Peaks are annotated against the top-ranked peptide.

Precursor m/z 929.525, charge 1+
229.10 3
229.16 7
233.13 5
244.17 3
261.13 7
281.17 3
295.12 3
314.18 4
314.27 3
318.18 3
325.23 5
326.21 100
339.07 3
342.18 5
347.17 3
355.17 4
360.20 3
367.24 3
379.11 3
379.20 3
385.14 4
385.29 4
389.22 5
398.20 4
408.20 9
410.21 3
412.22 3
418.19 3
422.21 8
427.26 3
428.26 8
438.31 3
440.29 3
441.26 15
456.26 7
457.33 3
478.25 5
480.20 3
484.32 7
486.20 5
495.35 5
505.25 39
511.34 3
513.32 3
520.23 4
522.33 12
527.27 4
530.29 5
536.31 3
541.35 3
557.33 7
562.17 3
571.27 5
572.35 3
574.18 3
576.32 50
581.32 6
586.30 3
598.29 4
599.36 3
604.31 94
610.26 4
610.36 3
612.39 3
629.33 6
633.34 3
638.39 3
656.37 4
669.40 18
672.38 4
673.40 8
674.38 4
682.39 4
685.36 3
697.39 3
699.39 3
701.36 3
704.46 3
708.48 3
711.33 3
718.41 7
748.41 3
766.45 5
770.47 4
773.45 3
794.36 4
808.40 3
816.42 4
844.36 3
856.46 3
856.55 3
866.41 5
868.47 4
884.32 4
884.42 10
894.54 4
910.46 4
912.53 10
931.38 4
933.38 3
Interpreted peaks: 229.16 y2 | 326.21 y3 | 522.33 y5 | 669.40 y6 | 766.45 y7 | 261.13 b2 | 408.20 b3 | 505.25 b4 | 604.31 b5 | 701.36 b6 | 586.30 b5-H2O | 233.13 a2 | 576.32 a5 | 342.18 int PFP | 441.26 int PFPV
Likeliest peptide: YPFPVPPL (99%)
PTMs: none | Calculated monoisotopic mass: 928.5058 Da | Share of listed intensity explained: 52% | Backbone bonds with an ion: 6 of 7 | Protein: Double-stranded RNA-binding protein Staufen homolog 1 (STAU1, O95793) | Protein's organism: Homo sapiens | Order not shown by the fragments: P7-L8

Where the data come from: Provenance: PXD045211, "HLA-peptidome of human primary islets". The biological source of the sample is Homo sapiens. Recorded for this sample: material: pancreatic islets; clinical group: non-diabetic donor; treatment: none (untreated); extract: HLA class I-bound peptides (W6/32 immunoprecipitation). There was no protease digestion in this experiment. Acquisition instrument: timsTOF SCP.